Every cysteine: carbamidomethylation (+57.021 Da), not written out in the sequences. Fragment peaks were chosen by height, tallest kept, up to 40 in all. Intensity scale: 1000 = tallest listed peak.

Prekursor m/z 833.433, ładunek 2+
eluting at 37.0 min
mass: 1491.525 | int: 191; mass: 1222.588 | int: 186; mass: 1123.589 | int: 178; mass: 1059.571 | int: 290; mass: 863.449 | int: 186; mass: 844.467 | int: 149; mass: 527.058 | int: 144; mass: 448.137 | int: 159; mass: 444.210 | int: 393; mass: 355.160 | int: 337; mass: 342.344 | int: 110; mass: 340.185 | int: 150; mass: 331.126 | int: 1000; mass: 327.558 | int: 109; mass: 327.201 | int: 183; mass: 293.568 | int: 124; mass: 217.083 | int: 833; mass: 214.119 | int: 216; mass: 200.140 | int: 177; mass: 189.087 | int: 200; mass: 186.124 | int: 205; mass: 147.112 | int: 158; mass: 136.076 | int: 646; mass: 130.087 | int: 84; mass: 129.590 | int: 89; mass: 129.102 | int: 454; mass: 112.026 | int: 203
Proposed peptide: SENLVLM(ox)SPEQFKK
Assignment confidence: 90%
Mods: oxidation on M7; Calculated monoisotopic mass: 1664.8444 Da; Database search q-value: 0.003; Residues whose order the peaks leave open: S1-E2, L6-K13
Ions assigned: 147.112: y1, 1123.589: y9, 217.083: b2, 331.126: b3, 444.210: b4, 129.102: y1-H2O, 130.087: y1-NH3, 189.087: a2, 327.201: int. NLV, 355.160: int. PEQ

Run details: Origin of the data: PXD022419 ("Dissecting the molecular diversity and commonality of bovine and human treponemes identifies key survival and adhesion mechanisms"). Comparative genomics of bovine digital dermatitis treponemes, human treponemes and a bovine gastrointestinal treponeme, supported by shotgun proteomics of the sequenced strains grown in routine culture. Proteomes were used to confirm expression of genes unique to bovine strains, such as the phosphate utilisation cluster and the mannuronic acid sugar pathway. Digestion protease: trypsin. The data come from Q Exactive.